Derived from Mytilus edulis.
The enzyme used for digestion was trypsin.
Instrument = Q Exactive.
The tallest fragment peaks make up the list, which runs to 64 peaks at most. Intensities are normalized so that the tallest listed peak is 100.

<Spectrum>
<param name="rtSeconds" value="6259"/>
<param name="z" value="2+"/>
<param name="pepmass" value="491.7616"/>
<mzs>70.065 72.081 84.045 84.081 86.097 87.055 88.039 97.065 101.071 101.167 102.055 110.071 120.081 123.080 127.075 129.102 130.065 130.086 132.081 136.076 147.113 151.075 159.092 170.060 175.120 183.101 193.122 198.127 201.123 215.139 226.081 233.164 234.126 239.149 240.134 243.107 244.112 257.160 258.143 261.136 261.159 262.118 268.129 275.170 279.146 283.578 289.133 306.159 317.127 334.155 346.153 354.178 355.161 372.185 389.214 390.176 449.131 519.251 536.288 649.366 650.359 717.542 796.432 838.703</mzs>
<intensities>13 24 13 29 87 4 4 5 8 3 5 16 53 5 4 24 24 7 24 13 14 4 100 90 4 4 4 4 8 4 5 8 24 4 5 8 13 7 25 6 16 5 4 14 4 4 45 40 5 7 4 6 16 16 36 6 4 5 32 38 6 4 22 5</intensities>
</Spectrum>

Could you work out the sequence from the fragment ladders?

The precursor m/z of 491.7616 at charge 2+ translates to a neutral mass of 981.509 Da.

With water plus a proton (19.018) as the starting point, the y ladder from the C-terminus reads:
y1 147.113: +128.095 = K
y2 275.170: +128.057 = Q
y3 389.214: +114.044 = N
y4 536.288: +147.074 = F
y5 649.366: +113.078 = L/I
y6 796.432: +147.066 = F
Interval from the last y ion to the full peptide (MH+): 186.08 = W

WFLFNQK is the matched peptide, and its calculated mass is 981.507 Da. The steps do not tell L from I, so the letters chosen there are not shown by the ladders.

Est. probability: 99%
Peak labels:
imm Q-NH3: 84.05
imm K-NH3: 84.08
imm L/I: 86.10
imm N: 87.06
imm Q: 101.07
imm F: 120.08
y1-H2O: 129.10
y1-NH3: 130.09
y1: 147.11
imm W: 159.09
int. FL-CO: 233.16
int. NQ: 243.11
y2-H2O: 257.16
y2-NH3: 258.14
int. FL: 261.16
int. FN: 262.12
y2: 275.17
a2: 306.16
b2: 334.16
y3-NH3: 372.19
y3: 389.21
int. FNQ: 390.18
y4-NH3: 519.25
y4: 536.29
y5: 649.37
y6: 796.43